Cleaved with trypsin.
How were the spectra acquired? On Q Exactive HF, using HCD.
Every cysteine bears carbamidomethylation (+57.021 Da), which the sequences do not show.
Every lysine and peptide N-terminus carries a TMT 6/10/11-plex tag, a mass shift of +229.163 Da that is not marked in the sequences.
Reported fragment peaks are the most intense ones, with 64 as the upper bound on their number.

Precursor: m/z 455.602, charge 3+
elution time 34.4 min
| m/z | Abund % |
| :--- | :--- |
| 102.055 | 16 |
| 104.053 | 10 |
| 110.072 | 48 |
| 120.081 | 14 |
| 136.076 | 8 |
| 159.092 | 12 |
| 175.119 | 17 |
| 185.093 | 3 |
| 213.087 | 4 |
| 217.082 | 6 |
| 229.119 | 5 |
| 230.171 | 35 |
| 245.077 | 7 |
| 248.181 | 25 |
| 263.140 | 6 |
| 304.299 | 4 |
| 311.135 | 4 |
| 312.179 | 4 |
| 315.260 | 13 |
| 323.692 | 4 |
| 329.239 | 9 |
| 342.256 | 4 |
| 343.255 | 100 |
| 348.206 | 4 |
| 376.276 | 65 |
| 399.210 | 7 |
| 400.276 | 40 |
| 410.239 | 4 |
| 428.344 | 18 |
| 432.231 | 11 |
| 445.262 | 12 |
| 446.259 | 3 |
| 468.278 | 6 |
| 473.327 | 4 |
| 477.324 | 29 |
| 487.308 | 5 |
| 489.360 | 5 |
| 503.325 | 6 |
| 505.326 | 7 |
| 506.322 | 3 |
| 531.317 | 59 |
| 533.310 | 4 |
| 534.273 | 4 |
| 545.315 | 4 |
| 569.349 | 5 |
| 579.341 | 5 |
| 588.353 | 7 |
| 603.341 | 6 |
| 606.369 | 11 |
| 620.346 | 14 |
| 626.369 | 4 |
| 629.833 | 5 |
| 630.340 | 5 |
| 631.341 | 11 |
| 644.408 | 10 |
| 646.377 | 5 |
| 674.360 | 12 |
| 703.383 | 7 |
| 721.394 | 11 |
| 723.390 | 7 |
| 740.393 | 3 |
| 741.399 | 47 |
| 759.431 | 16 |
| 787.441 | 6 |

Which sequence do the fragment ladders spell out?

A precursor at m/z 455.602 with charge 3+ means a neutral mass of 1363.784 Da.

y ladder (C-terminus first), start = water + proton (19.018):
y1 376.276: +357.258 = K(+229.16)
y2 477.324: +101.048 = T
y3 606.369: +129.045 = E
y4 721.394: +115.025 = D
Interval from the last y ion to the full peptide (MH+): 643.40 = an open gap

b fragments, read from the N-terminus, starting with one proton (1.007):
b1 329.239: +328.232 = V with the terminal +229.16
b2 400.276: +71.037 = A
b3 531.317: +131.041 = M
b5 759.431: +228.114 = a gap that could be D + L/I, or E + V
From the last b ion to the whole peptide (MH+ - H2O): 587.35 = an open gap

The complement of y 721.394 lies 113.09 from b 531.317: L/I

VAMIDETK matches; calculated mass 1363.779 Da. The steps do not tell L from I, so the letters chosen there are not shown by the ladders.

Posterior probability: 0.99
Peak labels:
376.276  y1
477.324  y2
606.369  y3
721.394  y4
329.239  b1
400.276  b2
531.317  b3
759.431  b5
588.353  y3-H2O
703.383  y4-H2O
503.325  a3
102.055  imm(E)
104.053  imm(M)
230.171  intact tag